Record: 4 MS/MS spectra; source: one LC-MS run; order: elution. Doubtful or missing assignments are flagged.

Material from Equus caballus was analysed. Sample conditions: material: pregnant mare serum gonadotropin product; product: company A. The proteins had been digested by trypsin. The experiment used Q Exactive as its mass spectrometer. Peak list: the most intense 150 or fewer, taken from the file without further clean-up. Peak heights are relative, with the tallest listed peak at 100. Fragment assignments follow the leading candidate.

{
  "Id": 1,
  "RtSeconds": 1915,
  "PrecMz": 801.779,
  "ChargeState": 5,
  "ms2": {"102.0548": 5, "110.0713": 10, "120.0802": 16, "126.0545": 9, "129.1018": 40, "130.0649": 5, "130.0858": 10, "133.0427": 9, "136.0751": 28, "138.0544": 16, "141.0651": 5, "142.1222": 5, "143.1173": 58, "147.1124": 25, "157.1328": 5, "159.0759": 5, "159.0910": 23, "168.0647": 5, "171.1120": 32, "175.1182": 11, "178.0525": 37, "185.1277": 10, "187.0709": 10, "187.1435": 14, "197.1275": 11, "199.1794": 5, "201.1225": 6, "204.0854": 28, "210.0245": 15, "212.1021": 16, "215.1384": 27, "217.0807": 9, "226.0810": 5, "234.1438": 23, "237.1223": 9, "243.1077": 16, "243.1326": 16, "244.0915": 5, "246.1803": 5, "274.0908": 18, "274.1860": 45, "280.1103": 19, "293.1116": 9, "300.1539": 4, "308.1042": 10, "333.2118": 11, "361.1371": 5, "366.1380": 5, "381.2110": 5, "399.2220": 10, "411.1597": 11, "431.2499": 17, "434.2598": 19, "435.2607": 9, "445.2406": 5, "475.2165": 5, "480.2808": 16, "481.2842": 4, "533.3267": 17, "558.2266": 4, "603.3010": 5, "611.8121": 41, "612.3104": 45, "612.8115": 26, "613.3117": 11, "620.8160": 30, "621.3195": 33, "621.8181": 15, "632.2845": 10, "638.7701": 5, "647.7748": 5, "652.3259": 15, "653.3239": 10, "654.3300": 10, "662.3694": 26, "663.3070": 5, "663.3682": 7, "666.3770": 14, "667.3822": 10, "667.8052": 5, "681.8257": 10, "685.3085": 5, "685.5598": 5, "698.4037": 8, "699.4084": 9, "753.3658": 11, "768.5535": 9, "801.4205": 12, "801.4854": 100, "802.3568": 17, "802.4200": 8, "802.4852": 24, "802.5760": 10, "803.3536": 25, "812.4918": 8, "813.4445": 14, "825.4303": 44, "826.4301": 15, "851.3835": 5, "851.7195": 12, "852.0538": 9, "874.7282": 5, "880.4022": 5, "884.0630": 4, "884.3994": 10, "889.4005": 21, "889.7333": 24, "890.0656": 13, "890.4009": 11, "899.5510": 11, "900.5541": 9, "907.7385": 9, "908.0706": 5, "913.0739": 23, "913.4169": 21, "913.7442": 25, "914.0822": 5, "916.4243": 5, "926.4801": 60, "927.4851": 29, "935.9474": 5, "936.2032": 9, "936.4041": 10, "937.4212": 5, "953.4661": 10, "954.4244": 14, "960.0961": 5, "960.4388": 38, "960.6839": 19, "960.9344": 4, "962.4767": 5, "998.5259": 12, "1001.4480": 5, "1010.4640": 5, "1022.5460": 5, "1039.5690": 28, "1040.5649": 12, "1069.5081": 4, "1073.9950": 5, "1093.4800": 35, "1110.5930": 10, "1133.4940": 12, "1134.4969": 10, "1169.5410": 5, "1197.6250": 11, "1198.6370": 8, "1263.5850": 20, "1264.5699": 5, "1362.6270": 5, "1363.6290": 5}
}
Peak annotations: 147.1124 y1 +K, 234.1438 y2 +S, 333.2118 y3 +V, 434.2598 y4 +T, 533.3267 y5 +V, 662.3694 y6 +E, 825.4303 y7 +Y, 926.4801 y8 +T, 1039.5690 y9 +L, 1110.5930 y10 +A, 1197.6250 y11 +S, 215.1384 b2 +LT, 632.2845 b10²⁺, 1362.6270 b11 +V, 681.8257 b11²⁺, 960.4388 b15²⁺, 1073.9950 b17²⁺ +VQ, 851.3835 b21³⁺, 889.4005 b22³⁺ +N, 913.0739 b23³⁺ +A, 129.1018 y1-H2O, 130.0858 y1-NH3, 1022.5460 y9-NH3, 197.1275 b2-H2O, 954.4244 b8-NH3, 1001.4480 b16-NH3²⁺, 187.1435 a2, 243.1077 GNA internal, 102.0548 imm. E, 110.0713 imm. H, 120.0802 imm. F, 136.0751 imm. Y, 435.2607 y4 M+1, 663.3682 y6 M+1, 826.4301 y7 M+1, 851.7195 b21³⁺ M+1, 852.0538 b21³⁺ M+2, 889.7333 b22³⁺ M+1, 890.0656 b22³⁺ M+2, 890.4009 b22³⁺ M+3, 927.4851 y8 M+1, 960.9344 b15²⁺ M+1, 1040.5649 y9 M+1, 1198.6370 y11 M+1, 1363.6290 b11 M+1
Match: LTDQNQDRYEVPH[Carbamidomethyl]EHVQSFNGNAASALTYEVTVSK (long shot); else LTDQNQDRYEVPHEH[Carbamidomethyl]VQSFNGNAASALTYEVTVSK (long shot)
Same sequence; the site is what is uncertain.
Measured neutral mass: 4003.859 Da

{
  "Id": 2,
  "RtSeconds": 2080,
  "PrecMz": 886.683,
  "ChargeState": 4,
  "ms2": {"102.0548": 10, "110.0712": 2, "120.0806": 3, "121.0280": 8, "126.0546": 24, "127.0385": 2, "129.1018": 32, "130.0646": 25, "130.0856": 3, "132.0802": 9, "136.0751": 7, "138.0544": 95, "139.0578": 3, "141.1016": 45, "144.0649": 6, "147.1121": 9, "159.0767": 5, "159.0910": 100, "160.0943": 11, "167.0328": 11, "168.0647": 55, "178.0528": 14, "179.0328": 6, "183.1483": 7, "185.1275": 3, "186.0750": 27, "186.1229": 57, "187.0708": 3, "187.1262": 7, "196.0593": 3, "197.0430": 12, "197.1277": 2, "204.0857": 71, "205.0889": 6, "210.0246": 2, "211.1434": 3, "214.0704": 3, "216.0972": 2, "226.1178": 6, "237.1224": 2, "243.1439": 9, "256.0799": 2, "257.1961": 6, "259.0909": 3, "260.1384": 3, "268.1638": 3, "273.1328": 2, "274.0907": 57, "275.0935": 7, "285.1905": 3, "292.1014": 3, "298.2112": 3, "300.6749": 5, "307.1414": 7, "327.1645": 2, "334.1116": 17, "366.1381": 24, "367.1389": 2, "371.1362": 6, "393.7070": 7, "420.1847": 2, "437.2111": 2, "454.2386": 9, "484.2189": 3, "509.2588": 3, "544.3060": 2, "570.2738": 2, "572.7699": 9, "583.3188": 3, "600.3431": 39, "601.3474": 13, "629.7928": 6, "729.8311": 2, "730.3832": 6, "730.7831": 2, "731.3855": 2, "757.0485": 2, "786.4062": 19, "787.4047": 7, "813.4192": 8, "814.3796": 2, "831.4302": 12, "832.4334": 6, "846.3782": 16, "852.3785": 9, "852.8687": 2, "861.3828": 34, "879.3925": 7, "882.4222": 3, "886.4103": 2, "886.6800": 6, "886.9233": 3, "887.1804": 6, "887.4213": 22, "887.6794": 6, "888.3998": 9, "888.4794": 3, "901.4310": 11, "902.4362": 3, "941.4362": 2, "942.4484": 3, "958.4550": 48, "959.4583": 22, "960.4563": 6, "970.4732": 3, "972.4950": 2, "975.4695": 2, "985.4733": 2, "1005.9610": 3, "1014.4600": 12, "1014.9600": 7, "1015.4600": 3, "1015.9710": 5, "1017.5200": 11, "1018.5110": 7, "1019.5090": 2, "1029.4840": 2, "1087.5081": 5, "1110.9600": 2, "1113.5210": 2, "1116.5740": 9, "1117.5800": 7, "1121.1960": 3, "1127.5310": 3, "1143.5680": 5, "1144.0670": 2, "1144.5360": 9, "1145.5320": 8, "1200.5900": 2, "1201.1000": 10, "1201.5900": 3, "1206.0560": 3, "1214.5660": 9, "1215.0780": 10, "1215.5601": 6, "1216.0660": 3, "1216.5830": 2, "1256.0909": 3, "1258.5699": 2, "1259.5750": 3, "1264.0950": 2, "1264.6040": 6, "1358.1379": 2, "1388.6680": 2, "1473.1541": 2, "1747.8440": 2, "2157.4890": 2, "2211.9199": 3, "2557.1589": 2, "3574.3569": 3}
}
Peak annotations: 147.1121 y1 +K, 600.3431 y5, 300.6749 y5²⁺, 786.4062 y7 +GE, 393.7070 y7²⁺, 901.4310 y8 +D, 958.4550 y9 +G, 1144.5360 y10 +W, 572.7699 y10²⁺, 1258.5699 y11 +N, 629.7928 y11²⁺, 729.8311 y13²⁺ +AE, 1014.4600 y18²⁺, 1214.5660 y22²⁺, 1264.0950 y23²⁺ +V, 285.1905 b2 +K[Carbamidomethyl]V, 544.3060 b5 +GTT, 730.3832 b6 +W, 831.4302 b7 +T, 1017.5200 b8 +W, 509.2588 b8²⁺, 1116.5740 b9 +V, 1143.5680 b20²⁺, 1200.5900 b21²⁺ +N, 129.1018 y1-H2O, 130.0856 y1-NH3, 583.3188 y5-NH3, 941.4362 y9-NH3, 1206.0560 y22-NH3²⁺, 268.1638 b2-NH3, 813.4192 b7-H2O, 257.1961 a2, 882.4222 p-NH3⁴⁺, 886.6800 p⁴⁺, 454.2386 PNNK internal, 570.2738 PLTEE internal, 102.0548 imm. E, 159.0910 imm. W, 160.0943 imm. W M+1, 601.3474 y5 M+1, 731.3855 b6 M+1, 787.4047 y7 M+1, 832.4334 b7 M+1, 886.9233 p⁴⁺ M+1, 887.1804 p⁴⁺ M+2, 902.4362 y8 M+1, 959.4583 y9 M+1, 960.4563 y9 M+2, 1014.9600 y18²⁺ M+1, 1015.4600 y18²⁺ M+2, 1117.5800 b9 M+1, 1144.0670 b20²⁺ M+1, 1145.5320 y10 M+1, 1215.0780 y22²⁺ M+1, 1259.5750 y11 M+1, 1264.6040 y23²⁺ M+1
Match: K[Carbamidomethyl]VGTTWTWVGTNKPLTEEAENWGDGEPNNKK (likely); else [Carbamidomethyl]-KVGTTWTWVGTNKPLTEEAENWGDGEPNNKK (long shot)
Same sequence; the site is what is uncertain.
Measured neutral mass: 3542.703 Da

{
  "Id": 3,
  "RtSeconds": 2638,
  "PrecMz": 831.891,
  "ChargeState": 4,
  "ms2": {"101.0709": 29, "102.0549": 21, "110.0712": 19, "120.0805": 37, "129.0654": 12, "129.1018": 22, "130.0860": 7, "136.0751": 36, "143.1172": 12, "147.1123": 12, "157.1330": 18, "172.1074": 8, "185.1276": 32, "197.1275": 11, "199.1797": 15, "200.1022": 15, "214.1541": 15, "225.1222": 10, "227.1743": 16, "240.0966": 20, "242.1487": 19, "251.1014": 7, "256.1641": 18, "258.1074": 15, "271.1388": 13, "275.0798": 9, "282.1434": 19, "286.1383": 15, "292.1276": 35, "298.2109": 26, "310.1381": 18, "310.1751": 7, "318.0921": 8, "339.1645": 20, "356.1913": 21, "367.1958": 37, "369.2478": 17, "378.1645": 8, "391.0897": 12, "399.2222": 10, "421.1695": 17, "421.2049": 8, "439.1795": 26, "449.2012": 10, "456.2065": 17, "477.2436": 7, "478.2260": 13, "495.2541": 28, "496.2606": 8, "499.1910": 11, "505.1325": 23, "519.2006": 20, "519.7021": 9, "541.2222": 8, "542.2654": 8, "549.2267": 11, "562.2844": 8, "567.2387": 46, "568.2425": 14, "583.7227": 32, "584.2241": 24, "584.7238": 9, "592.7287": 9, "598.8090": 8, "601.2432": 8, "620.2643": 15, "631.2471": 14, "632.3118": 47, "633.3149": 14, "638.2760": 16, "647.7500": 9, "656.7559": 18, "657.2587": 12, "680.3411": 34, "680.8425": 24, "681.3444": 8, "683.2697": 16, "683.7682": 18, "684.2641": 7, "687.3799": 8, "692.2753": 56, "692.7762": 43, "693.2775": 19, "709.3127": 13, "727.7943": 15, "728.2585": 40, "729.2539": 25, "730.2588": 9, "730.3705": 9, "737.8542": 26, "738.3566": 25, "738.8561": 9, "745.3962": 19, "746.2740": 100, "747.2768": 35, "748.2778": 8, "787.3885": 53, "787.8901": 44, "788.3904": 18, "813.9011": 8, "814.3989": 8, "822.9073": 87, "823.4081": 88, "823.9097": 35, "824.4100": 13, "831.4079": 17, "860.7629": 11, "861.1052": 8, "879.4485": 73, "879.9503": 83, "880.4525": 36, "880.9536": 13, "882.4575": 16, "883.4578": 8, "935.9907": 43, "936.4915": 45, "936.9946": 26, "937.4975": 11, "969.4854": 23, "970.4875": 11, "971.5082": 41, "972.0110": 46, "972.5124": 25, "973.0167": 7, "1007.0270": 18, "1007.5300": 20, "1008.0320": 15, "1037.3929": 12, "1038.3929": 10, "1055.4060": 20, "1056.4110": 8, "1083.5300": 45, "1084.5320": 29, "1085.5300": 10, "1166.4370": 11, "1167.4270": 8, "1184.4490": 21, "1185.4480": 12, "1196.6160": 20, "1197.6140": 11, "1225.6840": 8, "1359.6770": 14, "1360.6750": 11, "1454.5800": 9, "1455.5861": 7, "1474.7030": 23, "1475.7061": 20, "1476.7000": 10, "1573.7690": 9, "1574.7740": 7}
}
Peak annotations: 147.1123 y1 +K, 310.1751 y2 +Y, 367.1958 y3 +G, 495.2541 y4 +Q, 632.3118 y5 +H, 745.3962 y6 +I, 882.4575 y7 +H, 969.4854 y8 +S, 1083.5300 y9 +N, 542.2654 y9²⁺, 1196.6160 y10 +I, 598.8090 y10²⁺, 1359.6770 y11 +Y, 680.3411 y11²⁺, 1474.7030 y12 +D, 737.8542 y12²⁺, 1573.7690 y13 +V, 787.3885 y13²⁺, 822.9073 y14²⁺ +A, 879.4485 y15²⁺ +L, 935.9907 y16²⁺ +L, 971.5082 y17²⁺ +A, 1007.0270 y18²⁺ +A, 242.1487 b2 +QL, 356.1913 b3 +N, 631.2471 b5 +C[Carbamidomethyl]D, 746.2740 b6 +D, 1055.4060 b9 +PE[Dehydrated]T, 1184.4490 b10 +E, 1454.5800 b13 +QAA, 129.1018 y1-H2O, 130.0860 y1-NH3, 477.2436 y4-H2O, 478.2260 y4-NH3, 813.9011 y14-H2O²⁺, 814.3989 y14-NH3²⁺, 225.1222 b2-NH3, 339.1645 b3-NH3, 499.1910 b4-NH3, 728.2585 b6-H2O, 1037.3929 b9-H2O, 1166.4370 b10-H2O, 101.0709 a1, 214.1541 a2, 157.1330 AL-CO internal, 172.1074 QA-CO internal, 185.1276 AL internal, 199.1797 LL-CO internal, 200.1022 QA internal, 227.1743 LL internal, 240.0966 EQ-H2O internal, 256.1641 AAL internal, 258.1074 EQ internal, 271.1388 QAA internal, 275.0798 NC[Carbamidomethyl] internal, 286.1383 AVD internal, 292.1276 PE[Dehydrated]T-H2O internal, 298.2109 ALL internal, 310.1381 PE[Dehydrated]T internal, 369.2478 AALL internal, 378.1645 VDY internal, 391.0897 C[Carbamidomethyl]DD internal, 399.2222 LAVD internal, 439.1795 PE[Dehydrated]TE internal, 449.2012 AVDY internal, 505.1325 NC[Carbamidomethyl]DD internal, 567.2387 PE[Dehydrated]TEQ internal, 638.2760 PE[Dehydrated]TEQA internal, 102.0549 imm. E, 110.0712 imm. H, 136.0751 imm. Y, 496.2606 y4 M+1, 568.2425 PE[Dehydrated]TEQ internal M+1, 633.3149 y5 M+1, 680.8425 y11²⁺ M+1, 681.3444 y11²⁺ M+2, 738.3566 y12²⁺ M+1, 738.8561 y12²⁺ M+2, 747.2768 b6 M+1, 748.2778 b6 M+2, 787.8901 y13²⁺ M+1, 788.3904 y13²⁺ M+2, 823.4081 y14²⁺ M+1, 823.9097 y14²⁺ M+2, 824.4100 y14²⁺ M+3, 879.9503 y15²⁺ M+1, 880.4525 y15²⁺ M+2, 880.9536 y15²⁺ M+3, 883.4578 y7 M+1, 936.4915 y16²⁺ M+1, 936.9946 y16²⁺ M+2, 937.4975 y16²⁺ M+3, 970.4875 y8 M+1, 972.0110 y17²⁺ M+1, 972.5124 y17²⁺ M+2, 973.0167 y17²⁺ M+3, 1007.5300 y18²⁺ M+1, 1008.0320 y18²⁺ M+2, 1038.3929 b9-H2O M+1, 1056.4110 b9 M+1, 1084.5320 y9 M+1, 1085.5300 y9 M+2, 1185.4480 b10 M+1, 1197.6140 y10 M+1, 1360.6750 y11 M+1, 1455.5861 b13 M+1, 1475.7061 y12 M+1, 1476.7000 y12 M+2, 1574.7740 y13 M+1
Match: QLNC[Carbamidomethyl]DDPE[Dehydrated]TEQAALLAVDYINSHIHQGYK (toss-up); else QLNC[Carbamidomethyl]DDPET[Dehydrated]EQAALLAVDYINSHIHQGYK (long shot); else QLNC[Carbamidomethyl]DDPETE[Dehydrated]QAALLAVDYINSHIHQGYK (long shot); else QLNC[Carbamidomethyl]DD[Dehydrated]PETEQAALLAVDYINSHIHQGYK (long shot)
Same sequence; the site is what is uncertain.
Measured neutral mass: 3323.535 Da

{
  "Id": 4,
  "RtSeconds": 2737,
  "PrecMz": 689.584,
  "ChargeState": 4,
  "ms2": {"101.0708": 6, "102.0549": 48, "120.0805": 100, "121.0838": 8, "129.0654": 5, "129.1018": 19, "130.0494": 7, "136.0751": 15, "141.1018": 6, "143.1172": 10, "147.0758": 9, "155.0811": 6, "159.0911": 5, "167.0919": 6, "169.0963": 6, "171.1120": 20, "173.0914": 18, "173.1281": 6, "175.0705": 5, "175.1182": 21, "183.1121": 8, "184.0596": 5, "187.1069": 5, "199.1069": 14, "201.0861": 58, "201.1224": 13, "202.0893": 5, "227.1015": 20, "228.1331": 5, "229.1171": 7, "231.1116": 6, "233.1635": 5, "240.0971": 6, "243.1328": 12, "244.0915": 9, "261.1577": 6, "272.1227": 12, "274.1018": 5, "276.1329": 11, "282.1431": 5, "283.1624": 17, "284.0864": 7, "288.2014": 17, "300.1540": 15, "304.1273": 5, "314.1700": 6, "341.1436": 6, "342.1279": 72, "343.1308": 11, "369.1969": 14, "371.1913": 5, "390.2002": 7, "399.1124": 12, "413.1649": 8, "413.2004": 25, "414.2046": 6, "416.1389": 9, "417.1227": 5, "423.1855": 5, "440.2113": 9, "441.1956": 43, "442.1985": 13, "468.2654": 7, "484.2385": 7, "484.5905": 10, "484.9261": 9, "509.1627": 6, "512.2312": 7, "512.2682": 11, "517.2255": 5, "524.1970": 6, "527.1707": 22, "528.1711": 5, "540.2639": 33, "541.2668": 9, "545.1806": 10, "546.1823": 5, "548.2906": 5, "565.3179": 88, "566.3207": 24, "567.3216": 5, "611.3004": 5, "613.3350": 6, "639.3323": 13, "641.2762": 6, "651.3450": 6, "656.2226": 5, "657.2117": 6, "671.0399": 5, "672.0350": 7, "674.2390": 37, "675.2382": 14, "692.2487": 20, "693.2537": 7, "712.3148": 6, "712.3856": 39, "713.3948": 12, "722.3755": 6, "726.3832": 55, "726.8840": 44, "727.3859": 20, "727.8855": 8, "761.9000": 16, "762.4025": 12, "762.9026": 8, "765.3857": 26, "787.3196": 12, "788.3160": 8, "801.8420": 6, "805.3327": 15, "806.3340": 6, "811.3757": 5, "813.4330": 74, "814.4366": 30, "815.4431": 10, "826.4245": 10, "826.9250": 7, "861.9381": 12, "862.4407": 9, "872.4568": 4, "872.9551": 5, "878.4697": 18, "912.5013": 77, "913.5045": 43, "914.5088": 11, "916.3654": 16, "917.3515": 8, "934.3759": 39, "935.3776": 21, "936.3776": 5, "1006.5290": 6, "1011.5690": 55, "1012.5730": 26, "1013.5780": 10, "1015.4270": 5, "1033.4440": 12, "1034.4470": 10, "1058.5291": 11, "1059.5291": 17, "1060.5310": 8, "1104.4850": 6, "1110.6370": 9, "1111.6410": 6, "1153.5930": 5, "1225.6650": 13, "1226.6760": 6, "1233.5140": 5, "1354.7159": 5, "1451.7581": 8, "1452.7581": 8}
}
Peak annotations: 175.1182 y1 +R, 369.1969 y2 +H[Carbamidomethyl], 468.2654 y3 +V, 565.3179 y4 +P, 283.1624 y4²⁺, 712.3856 y5 +F, 813.4330 y6 +T, 912.5013 y7 +V, 1011.5690 y8 +V, 1110.6370 y9 +V, 1225.6650 y10 +D, 613.3350 y10²⁺, 1354.7159 y11 +E, 1451.7581 y12 +P, 726.3832 y12²⁺, 484.5905 y12³⁺, 761.9000 y13²⁺ +A, 826.4245 y14²⁺ +E, 861.9381 y15²⁺ +A, 417.1227 b4, 545.1806 b5 +Q, 692.2487 b6 +F, 805.3327 b7 +L, 934.3759 b8 +E, 1033.4440 b9 +V, 1104.4850 b10 +A, 1233.5140 b11 +E, 548.2906 y4-NH3, 284.0864 b3-H2O, 399.1124 b4-H2O, 527.1707 b5-H2O, 674.2390 b6-H2O, 787.3196 b7-H2O, 916.3654 b8-H2O, 917.3515 b8-NH3, 1015.4270 b9-H2O, 102.0549 a1, 274.1018 a3, 141.1018 AP-CO internal, 143.1172 VA-CO internal, 169.0963 AP internal, 171.1120 VA internal, 173.0914 AE-CO internal, 173.1281 VT-CO internal, 183.1121 VT-H2O internal, 199.1069 PE-CO internal, 201.0861 AE internal, 201.1224 VT internal, 227.1015 PE internal, 229.1171 EV internal, 233.1635 FL-CO internal, 243.1328 LE internal, 244.0915 DQ internal, 261.1577 FL internal, 272.1227 AEA internal, 276.1329 QF internal, 282.1431 EVA-H2O internal, 300.1540 EVA internal, 314.1700 DVV internal, 342.1279 PED internal, 371.1913 VAEA internal, 390.2002 FLE internal, 413.1649 APED internal, 416.1389 GDDQ internal, 441.1956 PEDV internal, 540.2639 PEDVV internal, 639.3323 PEDVVV internal, 101.0708 imm. Q, 120.0805 imm. F, 121.0838 imm. F M+1, 202.0893 AE internal M+1, 343.1308 PED internal M+1, 442.1985 PEDV internal M+1, 484.9261 y12³⁺ M+1, 528.1711 b5-H2O M+1, 541.2668 PEDVV internal M+1, 546.1823 b5 M+1, 566.3207 y4 M+1, 567.3216 y4 M+2, 675.2382 b6-H2O M+1, 693.2537 b6 M+1, 713.3948 y5 M+1, 726.8840 y12²⁺ M+1, 727.3859 y12²⁺ M+2, 727.8855 y12²⁺ M+3, 762.4025 y13²⁺ M+1, 762.9026 y13²⁺ M+2, 788.3160 b7-H2O M+1, 806.3340 b7 M+1, 814.4366 y6 M+1, 815.4431 y6 M+2, 826.9250 y14²⁺ M+1, 862.4407 y15²⁺ M+1, 913.5045 y7 M+1, 914.5088 y7 M+2, 935.3776 b8 M+1, 936.3776 b8 M+2, 1012.5730 y8 M+1, 1013.5780 y8 M+2, 1034.4470 b9 M+1, 1111.6410 y9 M+1, 1226.6760 y10 M+1, 1452.7581 y12 M+1
Match: EGDDQFLEVAEAPEDVVVTFPVH[Carbamidomethyl]R (very likely)
Calculated monoisotopic mass: 2754.3137 Da
Measured neutral mass: 2754.307 Da
Stretches of unproven order: E1-D4